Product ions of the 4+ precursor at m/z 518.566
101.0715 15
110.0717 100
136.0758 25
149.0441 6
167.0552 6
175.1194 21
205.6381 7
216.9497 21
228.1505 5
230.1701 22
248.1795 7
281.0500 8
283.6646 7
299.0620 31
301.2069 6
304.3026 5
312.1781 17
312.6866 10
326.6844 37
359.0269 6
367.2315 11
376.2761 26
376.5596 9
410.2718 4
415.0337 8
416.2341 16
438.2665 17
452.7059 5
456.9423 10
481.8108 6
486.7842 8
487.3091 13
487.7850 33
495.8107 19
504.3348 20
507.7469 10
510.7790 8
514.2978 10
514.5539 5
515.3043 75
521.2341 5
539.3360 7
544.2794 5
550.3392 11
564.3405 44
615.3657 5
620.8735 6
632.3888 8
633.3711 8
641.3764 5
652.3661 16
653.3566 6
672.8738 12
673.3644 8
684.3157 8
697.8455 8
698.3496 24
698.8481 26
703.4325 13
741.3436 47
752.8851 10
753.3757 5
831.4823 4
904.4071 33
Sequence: (tmt)-K(tmt)FQQHIQAQQK(tmt)
Estimated confidence: 99%
Modifications: a TMT 6/10/11-plex tag on the N-terminus, a TMT 6/10/11-plex tag on K1 and a TMT 6/10/11-plex tag on K11
Chemical formula: C85[13C]12H158N23[15N]3O23
Matched intensity: 31%
Source protein: Serine/threonine-protein kinase TAO1 (Taok1, O88664)
Organism: Rattus norvegicus
Observed mass: 2070.235 Da
Order not shown by the fragments: K1-Q4
Peak assignments: {"y(1)+": 376.28, "y(2)+": 504.33, "y(3)+": 632.39, "y(4)+": 703.43, "y(5)+": 831.48, "b(4)++": 495.81, "b(5)++": 564.34, "b(5)+++": 376.56, "b(6)++": 620.87, "b(7)+++": 456.94, "y(2)-NH3+": 487.31, "y(3)-NH3+": 615.37, "imm Q": 101.07, "imm H": 110.07, "whole tag": 230.17}
Further peaks fit a co-eluting peptide: (tmt)-DAVHYGGWEHR (3+, m/z 519.26): y(1)+ 175.12, y(2)+ 312.18, b(2)+ 416.23, b(3)+ 515.30, y(5)+ 684.32, y(6)+ 741.34, y(7)+ 904.41

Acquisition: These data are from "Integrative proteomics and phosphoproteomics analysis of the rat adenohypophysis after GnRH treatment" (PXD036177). The specimen is from Rattus norvegicus. Experimental condition: material: adenohypophysis; multiplexed conditions: negative control and GnRH (gonadorelin) treated. Digest: trypsin. Instrument = Q Exactive HF; fragmentation = HCD.